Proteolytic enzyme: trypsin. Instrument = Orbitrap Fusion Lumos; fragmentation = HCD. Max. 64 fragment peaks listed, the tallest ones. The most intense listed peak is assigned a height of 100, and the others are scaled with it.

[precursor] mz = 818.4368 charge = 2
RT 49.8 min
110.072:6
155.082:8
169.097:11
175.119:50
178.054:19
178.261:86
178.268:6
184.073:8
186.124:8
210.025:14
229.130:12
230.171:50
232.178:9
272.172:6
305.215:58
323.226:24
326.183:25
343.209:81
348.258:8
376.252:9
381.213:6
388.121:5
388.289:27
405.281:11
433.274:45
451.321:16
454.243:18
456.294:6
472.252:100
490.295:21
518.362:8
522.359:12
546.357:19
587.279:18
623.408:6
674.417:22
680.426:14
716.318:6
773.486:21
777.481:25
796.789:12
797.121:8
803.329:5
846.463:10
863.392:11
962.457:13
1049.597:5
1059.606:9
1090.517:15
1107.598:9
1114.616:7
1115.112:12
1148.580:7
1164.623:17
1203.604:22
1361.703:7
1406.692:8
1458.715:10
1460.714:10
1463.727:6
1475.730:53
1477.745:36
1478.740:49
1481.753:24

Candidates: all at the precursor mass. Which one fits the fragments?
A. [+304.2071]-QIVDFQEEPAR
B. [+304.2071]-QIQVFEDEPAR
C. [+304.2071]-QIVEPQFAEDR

Result: B, [+304.2071]-QIQVFEDEPAR.

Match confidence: 99%
Ions assigned:
169.097,int(PA)
175.119,y1
229.130,y2-NH3
305.215,intact tag
326.183,y3-NH3
343.209,y3
405.281,a1
433.274,b1
454.243,y4-H2O
472.252,y4
518.362,a2
546.357,b2
587.279,y5
674.417,b3
716.318,y6
773.486,b4
863.392,y7
962.457,y8
1049.597,b6
1090.517,y9
1164.623,b7
1203.604,y10